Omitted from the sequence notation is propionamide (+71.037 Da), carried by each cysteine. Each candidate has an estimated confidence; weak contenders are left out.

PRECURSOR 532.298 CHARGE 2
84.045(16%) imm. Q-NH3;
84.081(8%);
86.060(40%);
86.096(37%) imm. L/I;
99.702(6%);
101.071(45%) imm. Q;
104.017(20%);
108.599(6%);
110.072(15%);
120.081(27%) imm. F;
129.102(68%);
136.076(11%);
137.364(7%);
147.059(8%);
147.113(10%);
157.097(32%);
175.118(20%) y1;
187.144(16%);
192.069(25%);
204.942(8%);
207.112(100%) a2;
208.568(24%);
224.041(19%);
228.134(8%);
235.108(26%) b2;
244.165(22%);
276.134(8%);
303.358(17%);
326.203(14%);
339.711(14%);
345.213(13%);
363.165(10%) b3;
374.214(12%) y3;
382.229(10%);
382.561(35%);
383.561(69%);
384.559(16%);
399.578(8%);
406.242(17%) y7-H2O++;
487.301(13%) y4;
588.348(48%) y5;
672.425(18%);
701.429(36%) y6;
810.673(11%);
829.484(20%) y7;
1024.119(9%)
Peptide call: SFQLTLQAR (confident)
Modifications: none; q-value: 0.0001; Measured neutral mass: 1062.581 Da

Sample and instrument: Biological source: Mus musculus. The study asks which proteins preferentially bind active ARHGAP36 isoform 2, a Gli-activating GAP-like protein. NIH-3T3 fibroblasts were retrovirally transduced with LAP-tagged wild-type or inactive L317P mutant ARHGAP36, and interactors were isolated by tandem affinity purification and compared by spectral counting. Recorded for this sample: strain: NIH-3T3; material: fibroblast cells; treatment: retroviral transduction of ARHGAP36-LAP; time: 24 hours after transduction; medium: DMEM with 10% calf serum; extract: LAP tandem affinity purification (anti-GFP and S-protein beads), on-bead digest. Digestion: trypsin.